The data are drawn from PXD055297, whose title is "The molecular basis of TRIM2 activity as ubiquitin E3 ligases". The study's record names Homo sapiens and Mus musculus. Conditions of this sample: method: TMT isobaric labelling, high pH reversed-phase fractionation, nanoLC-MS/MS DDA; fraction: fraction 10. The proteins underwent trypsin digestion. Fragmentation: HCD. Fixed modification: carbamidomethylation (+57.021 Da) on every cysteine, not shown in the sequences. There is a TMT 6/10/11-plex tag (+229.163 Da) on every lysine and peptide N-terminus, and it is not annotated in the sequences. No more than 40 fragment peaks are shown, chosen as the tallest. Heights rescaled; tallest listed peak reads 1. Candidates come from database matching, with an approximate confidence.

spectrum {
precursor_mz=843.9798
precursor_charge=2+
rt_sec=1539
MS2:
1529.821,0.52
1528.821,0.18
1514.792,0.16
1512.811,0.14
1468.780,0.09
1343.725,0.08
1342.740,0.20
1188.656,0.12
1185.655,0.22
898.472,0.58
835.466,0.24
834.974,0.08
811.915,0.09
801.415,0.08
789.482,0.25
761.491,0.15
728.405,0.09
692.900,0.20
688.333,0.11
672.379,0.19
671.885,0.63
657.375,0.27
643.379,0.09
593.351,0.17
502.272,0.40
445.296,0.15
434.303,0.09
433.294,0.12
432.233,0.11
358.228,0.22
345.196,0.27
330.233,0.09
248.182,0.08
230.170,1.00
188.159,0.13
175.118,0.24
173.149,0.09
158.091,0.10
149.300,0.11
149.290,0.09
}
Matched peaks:
- 230.170: whole tag
- 671.885: y12²⁺
- 898.472: y10
- 502.272: y6
- 657.375: b9²⁺
- 345.196: b1
- 789.482: b3
- 175.118: y1
- 835.466: prec-NH3²⁺
- 1342.740: y12
- 692.900: b10²⁺
- 593.351: b7²⁺
- 445.296: internal SK
- 761.491: a3
- 432.233: b2
- 688.333: y8
- 158.091: y1-NH3
- 728.405: b11²⁺
- 834.974: prec-H2O²⁺
- 801.415: y9
Call: DSKPLGEAGAAGR, 99%
Modified residues: only the fixed ones
Formula: C66[13C]8H125N19[15N]2O23
Calculated monoisotopic mass: 1685.9466 Da
Cleavages seen: 10 of 12
Taxon: Mus musculus
Observed mass: 1685.945 Da
Order not fixed by the main ion series: G6-E7, A8-G9